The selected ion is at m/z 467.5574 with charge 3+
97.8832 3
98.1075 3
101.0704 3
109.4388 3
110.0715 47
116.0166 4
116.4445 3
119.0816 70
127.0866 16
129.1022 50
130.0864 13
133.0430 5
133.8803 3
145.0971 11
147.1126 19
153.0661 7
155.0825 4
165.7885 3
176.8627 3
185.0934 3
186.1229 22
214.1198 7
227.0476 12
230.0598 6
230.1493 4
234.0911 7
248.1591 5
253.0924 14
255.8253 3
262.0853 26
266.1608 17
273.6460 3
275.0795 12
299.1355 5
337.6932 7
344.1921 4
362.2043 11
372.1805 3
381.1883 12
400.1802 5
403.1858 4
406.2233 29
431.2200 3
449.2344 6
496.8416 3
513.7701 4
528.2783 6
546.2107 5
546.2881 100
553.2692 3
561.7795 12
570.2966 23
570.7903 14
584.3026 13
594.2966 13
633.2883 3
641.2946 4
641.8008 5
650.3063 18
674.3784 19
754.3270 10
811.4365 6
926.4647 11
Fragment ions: y1 +K at 147.1126 | y2 +T at 248.1591 | y3 +N at 362.2043 | y4 +S at 449.2344 | y5 +P at 546.2881 | y5(2+) at 273.6460 | y6 +K at 674.3784 | y6(2+) at 337.6932 | y7 +H at 811.4365 | y7(2+) at 406.2233 | y8 +N(deam) at 926.4647 | y10(2+) +NV at 570.2966 | y11(2+) +C(cam) at 650.3063 | b2 +TC(cam) at 262.0853 | y1-H2O at 129.1022 | y1-NH3 at 130.0864 | y2-H2O at 230.1493 | y3-H2O at 344.1921 | y4-H2O at 431.2200 | y5-H2O at 528.2783 | y10-NH3(2+) at 561.7795 | y11-H2O(2+) at 641.2946 | y11-NH3(2+) at 641.8008 | a2 at 234.0911 | internal PS at 185.0934 | internal NV-CO at 186.1229 | internal NV at 214.1198 | internal N(deam)H at 253.0924 | internal HK at 266.1608 | internal C(cam)N at 275.0795 | internal PSN at 299.1355 | internal N(deam)HK at 381.1883 | internal PSNT at 400.1802 | Imm-H at 110.0715 | Imm-C(cam) at 133.0430
Proposed sequence: TC(cam)NVN(deam)HKPSNTK (prob. 95%); alternatively TC(cam)N(deam)VNHKPSNTK (prob. 5%)
Modifications: carbamidomethylation on C2 and deamidation on N5 | Intensity explained: 70% | Cleavages seen: 10 of 11 | From protein: Immunoglobulin heavy constant gamma 3 (IGHG3, P01860) | Position in protein: 82-93 | Precursor neutral mass: 1399.650 Da

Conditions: The sample was obtained from Homo sapiens. Experimental condition: material: omental adipose tissue; method: label-free, Q Exactive. The fragments were produced by HCD.